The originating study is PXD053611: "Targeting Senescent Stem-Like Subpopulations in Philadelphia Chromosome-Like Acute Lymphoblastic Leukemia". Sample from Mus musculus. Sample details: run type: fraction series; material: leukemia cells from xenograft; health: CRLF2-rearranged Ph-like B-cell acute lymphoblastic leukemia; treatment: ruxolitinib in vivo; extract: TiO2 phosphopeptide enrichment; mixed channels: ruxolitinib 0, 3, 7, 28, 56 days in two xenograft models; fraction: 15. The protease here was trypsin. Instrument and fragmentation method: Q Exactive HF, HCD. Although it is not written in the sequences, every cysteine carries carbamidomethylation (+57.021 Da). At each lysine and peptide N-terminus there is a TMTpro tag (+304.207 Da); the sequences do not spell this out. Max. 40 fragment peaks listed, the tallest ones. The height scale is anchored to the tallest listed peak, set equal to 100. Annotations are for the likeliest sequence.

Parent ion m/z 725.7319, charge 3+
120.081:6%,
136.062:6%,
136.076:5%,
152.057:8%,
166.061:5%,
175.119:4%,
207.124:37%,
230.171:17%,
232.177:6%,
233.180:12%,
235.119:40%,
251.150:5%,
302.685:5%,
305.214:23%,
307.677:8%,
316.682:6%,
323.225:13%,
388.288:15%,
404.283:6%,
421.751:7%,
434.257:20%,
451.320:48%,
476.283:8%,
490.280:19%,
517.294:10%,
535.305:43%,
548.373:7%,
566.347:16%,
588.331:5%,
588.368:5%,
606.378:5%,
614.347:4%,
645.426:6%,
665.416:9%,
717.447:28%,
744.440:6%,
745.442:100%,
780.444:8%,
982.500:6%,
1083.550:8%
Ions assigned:
207.124  internal-PH-CO
235.119  internal-PH
251.150  internal-HL
305.214  cleaved tag
434.257  b1
451.320  y1
490.280  b6++
517.294  b2-H2O
535.305  b2
566.347  y2
614.347  b3-H2O
665.416  y3
717.447  a4
745.442  b4
780.444  y4
982.500  y6
1083.550  y7
Putative peptide: ETPLPHLTSDDVDK
Certainty: secure, 99%
PTMs: only the fixed ones; Calculated monoisotopic mass: 2174.1716 Da; Mass error: +1.0 ppm; Matched intensity: 71%; Protein: Transcriptional regulator ERG (Erg, P81270); Protein positions: 204-217